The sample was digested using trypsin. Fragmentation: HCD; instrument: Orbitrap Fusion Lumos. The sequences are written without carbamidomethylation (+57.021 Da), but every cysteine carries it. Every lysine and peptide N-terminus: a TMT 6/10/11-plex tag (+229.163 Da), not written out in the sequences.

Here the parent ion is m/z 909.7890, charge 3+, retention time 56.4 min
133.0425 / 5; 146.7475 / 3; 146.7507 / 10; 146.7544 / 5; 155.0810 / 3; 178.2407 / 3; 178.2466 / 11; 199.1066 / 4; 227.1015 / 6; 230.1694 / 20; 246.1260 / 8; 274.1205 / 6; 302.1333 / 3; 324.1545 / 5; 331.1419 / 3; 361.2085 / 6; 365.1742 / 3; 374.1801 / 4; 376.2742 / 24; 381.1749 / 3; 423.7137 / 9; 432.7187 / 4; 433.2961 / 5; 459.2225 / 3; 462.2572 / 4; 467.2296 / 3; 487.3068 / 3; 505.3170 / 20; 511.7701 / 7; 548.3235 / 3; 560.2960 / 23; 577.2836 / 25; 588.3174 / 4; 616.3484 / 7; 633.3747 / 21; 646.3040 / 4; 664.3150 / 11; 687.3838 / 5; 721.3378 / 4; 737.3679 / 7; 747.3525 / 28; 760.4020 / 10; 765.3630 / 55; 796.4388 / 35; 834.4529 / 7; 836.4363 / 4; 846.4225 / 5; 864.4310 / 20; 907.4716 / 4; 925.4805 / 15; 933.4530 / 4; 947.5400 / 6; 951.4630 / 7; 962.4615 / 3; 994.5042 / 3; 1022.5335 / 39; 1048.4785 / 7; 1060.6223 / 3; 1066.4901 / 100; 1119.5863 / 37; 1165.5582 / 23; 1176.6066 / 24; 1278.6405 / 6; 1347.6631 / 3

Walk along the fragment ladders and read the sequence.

The precursor, m/z 909.7890 with charge state 3+, has neutral mass 2726.345 Da.

Stepping through the y ions from the C-terminus, beginning from water plus a proton (19.018):
y1 376.2742: +357.2564 = K(+229.16)
y2 505.3170: +129.0428 = E
y3 633.3747: +128.0577 = Q
y4 796.4388: +163.0641 = Y
y5 925.4805: +129.0417 = E
y6 1022.5335: +97.0530 = P
y7 1119.5863: +97.0528 = P
y8 1176.6066: +57.0203 = G
The gap from the last y ion to the whole peptide (MH+) is 1550.75, which corresponds to an open gap

The b series is read from the N-terminus and starts from a proton (1.007):
b1 361.2085: +360.2012 = M with the terminal +229.16
b2 462.2572: +101.0487 = T
b3 577.2836: +115.0264 = a gap consistent with D
b4 664.3150: +87.0314 = S
b5 765.3630: +101.0480 = T
b6 864.4310: +99.0680 = V
b7 951.4630: +87.0320 = S
b8 1066.4901: +115.0271 = D
b9 1165.5582: +99.0681 = V
b10 1278.6405: +113.0823 = L/I

b 1278.6405 plus y 1176.6066 differs from the neutral mass plus two protons by 273.11 = a gap that may be C(+57.02) + L/I, or S + W (this step gives no order)

Reading, N- to C-terminus: MT{115.0264}STVSDVL{273.11}GPPEYQEK (unresolved stretches are given as masses). L stands for leucine or isoleucine, which have the same mass.

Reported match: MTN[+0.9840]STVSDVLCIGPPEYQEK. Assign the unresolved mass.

Gap 115.0264 -> N[+0.9840] (115.027)
Gap 273.11 -> C[+57.0215]I (273.115)
Peptide mass: 2726.355 Da (calculated).

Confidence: almost certain, 99%
Labelled peaks:
133.0425	immonium C(cam)
155.0810	int. GP
199.1066	int. PE-CO
227.1015	int. PE
230.1694	cleaved tag
246.1260	int. LC-CO
274.1205	int. LC
302.1333	int. VSD
324.1545	int. PPE
331.1419	int. CIG
361.2085	b1
376.2742	y1
381.1749	int. GPPE
462.2572	b2
487.3068	y2-H2O
505.3170	y2
511.7701	y6++
560.2960	y7++
577.2836	b3
616.3484	y3-NH3
633.3747	y3
646.3040	b4-H2O
664.3150	b4
737.3679	a5
747.3525	b5-H2O
765.3630	b5
796.4388	y4
836.4363	a6
846.4225	b6-H2O
864.4310	b6
907.4716	y5-H2O
925.4805	y5
933.4530	b7-H2O
951.4630	b7
1022.5335	y6
1048.4785	b8-H2O
1066.4901	b8
1119.5863	y7
1165.5582	b9
1176.6066	y8
1278.6405	b10